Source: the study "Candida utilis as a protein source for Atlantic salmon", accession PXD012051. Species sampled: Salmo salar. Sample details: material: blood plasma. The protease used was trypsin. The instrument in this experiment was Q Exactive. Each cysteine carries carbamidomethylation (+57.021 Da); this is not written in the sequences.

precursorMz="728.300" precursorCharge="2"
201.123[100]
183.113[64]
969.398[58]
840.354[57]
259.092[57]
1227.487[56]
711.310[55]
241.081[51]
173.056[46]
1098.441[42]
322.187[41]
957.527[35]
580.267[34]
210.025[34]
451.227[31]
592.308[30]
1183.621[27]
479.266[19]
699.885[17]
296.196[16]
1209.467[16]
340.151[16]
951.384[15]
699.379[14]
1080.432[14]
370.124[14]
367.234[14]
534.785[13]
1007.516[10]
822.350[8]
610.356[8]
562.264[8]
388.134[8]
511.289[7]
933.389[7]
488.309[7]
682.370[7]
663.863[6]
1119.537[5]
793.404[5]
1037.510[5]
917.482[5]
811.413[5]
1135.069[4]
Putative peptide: EVEEEEMEEFR 99%
Modified residues: none
Calculated mass: 1454.5871 Da
Intensity explained: 62%
Bonds covered: 8 of 10
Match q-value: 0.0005
Precursor neutral mass: 1454.585 Da
Residues the ladder does not order: E1-V2, F10-R11
Assignments: y2 at 322.187; y3 at 451.227; y4 at 580.267; y5 at 711.310; y6 at 840.354; y7 at 969.398; y8 at 1098.441; y9 at 1227.487; y4-H2O at 562.264; y6-H2O at 822.350; y7-H2O at 951.384; y8-H2O at 1080.432; y9-H2O at 1209.467; b3-H2O at 340.151; a2 at 201.123; internal EE-H2O at 241.081; internal EE at 259.092; internal EEE-H2O at 370.124; internal EEE at 388.134